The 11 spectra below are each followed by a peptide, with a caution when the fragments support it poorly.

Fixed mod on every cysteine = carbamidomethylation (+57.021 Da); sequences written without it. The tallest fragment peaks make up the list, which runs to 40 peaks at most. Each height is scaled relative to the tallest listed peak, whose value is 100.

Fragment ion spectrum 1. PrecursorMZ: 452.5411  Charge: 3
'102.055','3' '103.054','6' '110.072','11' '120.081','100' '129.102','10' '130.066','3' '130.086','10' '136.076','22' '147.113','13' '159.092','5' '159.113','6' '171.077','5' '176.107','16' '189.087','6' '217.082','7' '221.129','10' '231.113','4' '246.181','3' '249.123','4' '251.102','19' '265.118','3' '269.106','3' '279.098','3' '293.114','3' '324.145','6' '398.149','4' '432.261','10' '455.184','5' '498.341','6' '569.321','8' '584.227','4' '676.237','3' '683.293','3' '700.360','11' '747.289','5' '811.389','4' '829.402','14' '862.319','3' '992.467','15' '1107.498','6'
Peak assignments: 147.113 y1+ +K | 246.181 y2+ +V | 432.261 y3+ +W | 569.321 y4+ +H | 700.360 y5+ +M | 829.402 y6+ +E | 992.467 y7+ +Y | 1107.498 y8+ +D | 249.123 b2+ +FT | 129.102 y1-H2O+ | 130.086 y1-NH3+ | 811.389 y6-H2O+ | 231.113 b2-H2O+ | 221.129 a2+ | 189.087 internal TD-CO | 217.082 internal TD | 251.102 internal DY-CO | 265.118 internal YE-CO | 269.106 internal MH | 279.098 internal DY | 293.114 internal YE | 324.145 internal HW | 398.149 internal EMH | 455.184 internal MHW | 584.227 internal EMHW | 102.055 immonium E | 110.072 immonium H | 120.081 immonium F | 136.076 immonium Y | 159.092 immonium W
Leading candidate: FTDYEMHWVK
Reliability: very high
Bond coverage: 8 of 9 | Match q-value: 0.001

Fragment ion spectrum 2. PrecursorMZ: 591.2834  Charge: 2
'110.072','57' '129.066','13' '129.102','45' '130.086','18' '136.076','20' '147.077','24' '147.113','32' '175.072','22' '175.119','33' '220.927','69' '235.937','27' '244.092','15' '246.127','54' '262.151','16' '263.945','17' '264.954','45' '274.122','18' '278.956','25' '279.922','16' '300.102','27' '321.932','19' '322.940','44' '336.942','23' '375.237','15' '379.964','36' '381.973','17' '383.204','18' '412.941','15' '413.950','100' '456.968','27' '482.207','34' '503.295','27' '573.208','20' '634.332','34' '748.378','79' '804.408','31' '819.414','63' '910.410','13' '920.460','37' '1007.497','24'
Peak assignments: 175.119 y1+ +R | 262.151 y2+ +S | 375.237 y3+ +L | 503.295 y4+ +Q | 634.332 y5+ +M | 748.378 y6+ +N | 819.414 y7+ +A | 920.460 y8+ +T | 1007.497 y9+ +S | 175.072 b2+ +SS | 244.092 b3-H2O+ | 147.077 a2+
Leading candidate: SSSTANMQLSR
Reliability: moderate

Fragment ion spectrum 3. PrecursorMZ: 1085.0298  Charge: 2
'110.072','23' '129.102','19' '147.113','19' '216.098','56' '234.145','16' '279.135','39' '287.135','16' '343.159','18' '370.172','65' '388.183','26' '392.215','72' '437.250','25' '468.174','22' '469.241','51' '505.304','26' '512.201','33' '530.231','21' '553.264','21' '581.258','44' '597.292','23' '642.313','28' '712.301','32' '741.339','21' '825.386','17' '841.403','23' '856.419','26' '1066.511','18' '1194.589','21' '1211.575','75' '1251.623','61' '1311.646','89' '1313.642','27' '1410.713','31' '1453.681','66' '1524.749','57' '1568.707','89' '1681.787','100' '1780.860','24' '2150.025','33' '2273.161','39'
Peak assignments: 1194.589 y9+ | 1251.623 y10+ +G | 1453.681 y12+ +SD | 1568.707 y13+ +D | 1681.787 y14+ +L | 841.403 y14++ | 1780.860 y15+ +V | 216.098 b2+ +NT | 287.135 b3+ +A | 388.183 b4+ +T | 370.172 b4-H2O+ | 469.241 b5-H2O+
Leading candidate: NTATVLDSDGSYFMYSKLR picked at isotope +1
Reliability: high
Bond coverage: 8 of 18 | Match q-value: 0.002

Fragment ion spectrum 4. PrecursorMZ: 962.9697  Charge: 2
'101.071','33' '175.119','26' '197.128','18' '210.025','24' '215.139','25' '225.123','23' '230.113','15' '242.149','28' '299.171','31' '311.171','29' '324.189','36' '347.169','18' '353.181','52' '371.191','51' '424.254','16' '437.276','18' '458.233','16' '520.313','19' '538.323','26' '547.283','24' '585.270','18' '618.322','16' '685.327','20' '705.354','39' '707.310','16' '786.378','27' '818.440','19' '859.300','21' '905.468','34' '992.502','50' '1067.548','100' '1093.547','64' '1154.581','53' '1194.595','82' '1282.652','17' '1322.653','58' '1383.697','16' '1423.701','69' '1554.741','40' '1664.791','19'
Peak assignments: none made
Leading candidate: unassigned

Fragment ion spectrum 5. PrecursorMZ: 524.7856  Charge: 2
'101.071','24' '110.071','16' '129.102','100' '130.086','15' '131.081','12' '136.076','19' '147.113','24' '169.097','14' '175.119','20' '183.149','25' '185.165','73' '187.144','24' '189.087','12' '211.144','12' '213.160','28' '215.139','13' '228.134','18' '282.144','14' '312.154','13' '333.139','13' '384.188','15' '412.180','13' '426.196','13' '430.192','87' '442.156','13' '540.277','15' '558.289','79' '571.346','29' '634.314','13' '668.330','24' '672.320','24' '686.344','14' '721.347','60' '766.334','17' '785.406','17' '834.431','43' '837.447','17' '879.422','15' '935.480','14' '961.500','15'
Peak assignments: 175.119 y1+ +R | 634.314 y5+ | 721.347 y6+ +S | 834.431 y7+ +I | 935.480 y8+ +T | 215.139 b2+ +LT | 571.346 b5+ +ISK[Formyl] | 187.144 a2+
Leading candidate: LTISK[Formyl]DTSR
Reliability: moderate
Alternatives: LTISKDTS[Formyl]R (very low)
The doubt is over which residue is modified.

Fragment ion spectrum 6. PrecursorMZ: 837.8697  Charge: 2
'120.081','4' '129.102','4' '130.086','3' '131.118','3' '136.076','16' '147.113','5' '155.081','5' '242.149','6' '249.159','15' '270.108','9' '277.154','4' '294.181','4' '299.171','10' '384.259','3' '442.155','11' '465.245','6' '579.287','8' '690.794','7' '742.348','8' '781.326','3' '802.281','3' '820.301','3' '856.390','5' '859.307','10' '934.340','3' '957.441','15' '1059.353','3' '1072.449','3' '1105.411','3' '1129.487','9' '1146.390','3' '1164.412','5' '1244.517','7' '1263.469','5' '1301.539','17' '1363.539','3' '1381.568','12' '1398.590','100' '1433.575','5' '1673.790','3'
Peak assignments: 147.113 y1+ +K | 294.181 y2+ +F | 465.245 y4+ +GN | 579.287 y5+ +N | 742.348 y6+ +Y | 856.390 y7+ +N | 957.441 y8+ +T | 1129.487 y10+ +GD | 1244.517 y11+ +D | 1301.539 y12+ +G | 1398.590 y13+ +P | 781.326 y14++ +Y | 277.154 b2+ +IY | 1381.568 b13+ | 129.102 y1-H2O+ | 130.086 y1-NH3+ | 690.794 y13-H2O++ | 249.159 a2+ | 155.081 internal PG | 270.108 internal PGD | 442.155 internal PGDGD | 120.081 immonium F | 136.076 immonium Y
Leading candidate: IYPGDGDTNYNGNFK
Reliability: moderate

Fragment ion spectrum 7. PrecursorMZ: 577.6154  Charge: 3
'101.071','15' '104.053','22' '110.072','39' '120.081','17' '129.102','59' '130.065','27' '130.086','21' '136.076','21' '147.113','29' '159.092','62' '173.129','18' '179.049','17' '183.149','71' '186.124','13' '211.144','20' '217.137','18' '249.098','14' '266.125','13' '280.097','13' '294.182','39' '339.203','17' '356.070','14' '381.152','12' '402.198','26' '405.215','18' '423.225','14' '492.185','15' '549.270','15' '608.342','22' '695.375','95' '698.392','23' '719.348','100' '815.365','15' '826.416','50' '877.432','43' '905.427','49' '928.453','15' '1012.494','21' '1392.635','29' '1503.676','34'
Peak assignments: 147.113 y1+ +K | 294.182 y2+ +F | 423.225 y3+ +E | 608.342 y5+ +GK | 695.375 y6+ +S | 826.416 y7+ +M | 1012.494 y8+ +W | 1392.635 y11+ +HQD | 211.144 b2+ +PI | 339.203 b3+ +Q | 719.348 b6+ +HQD | 905.427 b7+ +W | 129.102 y1-H2O+ | 130.086 y1-NH3+ | 405.215 y3-H2O+ | 1503.676 y12-NH3+ | 183.149 a2+ | 877.432 a7+ | 186.124 internal GK | 266.125 internal QH | 381.152 internal HQD | 402.198 internal SGKE | 101.071 immonium Q | 104.053 immonium M | 110.072 immonium H | 120.081 immonium F | 159.092 immonium W
Leading candidate: PIQHQDWMSGKEFK
Reliability: very high
Bond coverage: 9 of 13 | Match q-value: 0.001

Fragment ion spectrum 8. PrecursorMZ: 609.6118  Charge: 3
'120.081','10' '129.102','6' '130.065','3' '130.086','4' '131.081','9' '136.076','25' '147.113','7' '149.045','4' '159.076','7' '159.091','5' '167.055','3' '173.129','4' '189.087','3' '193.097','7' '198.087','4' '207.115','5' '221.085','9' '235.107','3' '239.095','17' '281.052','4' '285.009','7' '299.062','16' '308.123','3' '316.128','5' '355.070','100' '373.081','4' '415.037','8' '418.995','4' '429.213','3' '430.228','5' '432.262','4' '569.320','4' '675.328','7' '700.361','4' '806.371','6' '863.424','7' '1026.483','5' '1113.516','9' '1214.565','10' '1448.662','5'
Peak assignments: 147.113 y1+ +K | 432.262 y3+ +WV | 569.320 y4+ +H | 700.361 y5+ +M | 863.424 y6+ +Y | 1026.483 y7+ +Y | 1113.516 y8+ +S | 1214.565 y9+ +T | 1448.662 y11+ +SF | 806.371 y12++ +Y | 159.076 b2+ +AS | 129.102 y1-H2O+ | 130.086 y1-NH3+ | 198.087 b3-H2O+ | 131.081 a2+ | 308.123 internal SGY | 120.081 immonium F | 136.076 immonium Y | 159.091 immonium W
Leading candidate: ASGYSFTSYYMHWVK
Reliability: moderate

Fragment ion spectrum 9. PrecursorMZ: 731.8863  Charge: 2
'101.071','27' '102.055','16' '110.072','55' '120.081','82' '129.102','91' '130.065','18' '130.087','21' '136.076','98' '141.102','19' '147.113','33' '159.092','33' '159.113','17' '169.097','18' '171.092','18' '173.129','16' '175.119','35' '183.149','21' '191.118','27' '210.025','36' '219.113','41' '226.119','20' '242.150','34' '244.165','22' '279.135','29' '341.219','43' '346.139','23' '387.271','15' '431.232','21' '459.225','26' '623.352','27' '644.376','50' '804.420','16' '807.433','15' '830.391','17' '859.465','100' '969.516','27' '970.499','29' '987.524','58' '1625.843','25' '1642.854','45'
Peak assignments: 175.119 y1+ +R | 387.271 y3+ +LV | 644.376 y6+ +GAE | 859.465 y8+ +QS | 987.524 y9+ +Q | 969.516 y9-H2O+ | 970.499 y9-NH3+ | 346.139 b3-NH3+ | 459.225 b4-NH3+ | 101.071 a1+ | 102.055 immonium E | 136.076 immonium Y
Leading candidate: QAYLQQSGAELVR
Reliability: high
Bond coverage: 5 of 12 | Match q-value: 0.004

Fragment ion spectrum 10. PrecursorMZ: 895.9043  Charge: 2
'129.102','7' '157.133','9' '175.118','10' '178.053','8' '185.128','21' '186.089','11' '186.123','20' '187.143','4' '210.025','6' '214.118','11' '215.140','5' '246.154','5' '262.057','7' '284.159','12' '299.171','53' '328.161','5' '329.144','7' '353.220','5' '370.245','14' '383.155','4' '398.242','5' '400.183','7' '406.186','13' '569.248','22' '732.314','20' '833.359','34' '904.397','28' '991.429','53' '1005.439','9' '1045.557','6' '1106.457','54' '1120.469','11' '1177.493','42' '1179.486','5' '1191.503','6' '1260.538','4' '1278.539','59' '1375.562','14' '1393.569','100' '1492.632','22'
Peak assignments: 175.118 y1+ +R | 246.154 y2+ +A | 406.186 y3+ +C | 569.248 y4+ +Y | 732.314 y5+ +Y | 833.359 y6+ +T | 904.397 y7+ +A | 991.429 y8+ +S | 1106.457 y9+ +D | 1177.493 y10+ +A | 1278.539 y11+ +T | 1393.569 y12+ +D | 1492.632 y13+ +V | 185.128 b2+ +IA | 299.171 b3+ +N | 398.242 b4+ +V | 1260.538 y11-H2O+ | 1375.562 y12-H2O+ | 157.133 a2+ | 370.245 a4+ | 186.089 internal AN | 186.123 internal NV-CO | 214.118 internal NV | 329.144 internal NVD | 400.183 internal ANVD
Leading candidate: IANVDTADSATYYCAR
Reliability: moderate

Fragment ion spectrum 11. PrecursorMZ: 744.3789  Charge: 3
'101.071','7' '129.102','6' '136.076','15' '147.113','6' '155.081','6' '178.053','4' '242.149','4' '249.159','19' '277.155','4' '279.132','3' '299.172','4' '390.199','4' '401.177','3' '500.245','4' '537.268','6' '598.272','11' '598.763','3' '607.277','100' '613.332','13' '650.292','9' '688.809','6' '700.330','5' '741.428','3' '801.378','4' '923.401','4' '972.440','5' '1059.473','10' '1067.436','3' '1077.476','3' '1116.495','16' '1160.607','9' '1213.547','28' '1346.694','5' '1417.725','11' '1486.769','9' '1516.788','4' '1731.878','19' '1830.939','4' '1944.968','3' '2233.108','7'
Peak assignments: 147.113 y1+ +K | 613.332 y6+ | 741.428 y7+ +K | 1160.607 y10+ +YQQ | 1346.694 y11+ +W | 1417.725 y12+ +A | 1516.788 y13+ +V | 1731.878 y16+ +GSA | 1830.939 y17+ +V | 1944.968 y18+ +N | 401.177 b4+ | 500.245 b5+ +V | 129.102 y1-H2O+ | 801.378 b15-NH3++ | 242.149 internal AVA | 101.071 immonium Q | 136.076 immonium Y
Leading candidate: ASQNVGSAVAWYQQKPGQSPK
Reliability: moderate

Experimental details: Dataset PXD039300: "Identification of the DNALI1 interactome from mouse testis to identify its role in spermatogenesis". The sample was sourced from Mus musculus. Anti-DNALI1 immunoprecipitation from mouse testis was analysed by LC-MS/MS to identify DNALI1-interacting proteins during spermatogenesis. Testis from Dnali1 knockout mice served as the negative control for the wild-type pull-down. The proteins had been digested by trypsin. Charge deconvolution was applied to those fragments whose charge was readable.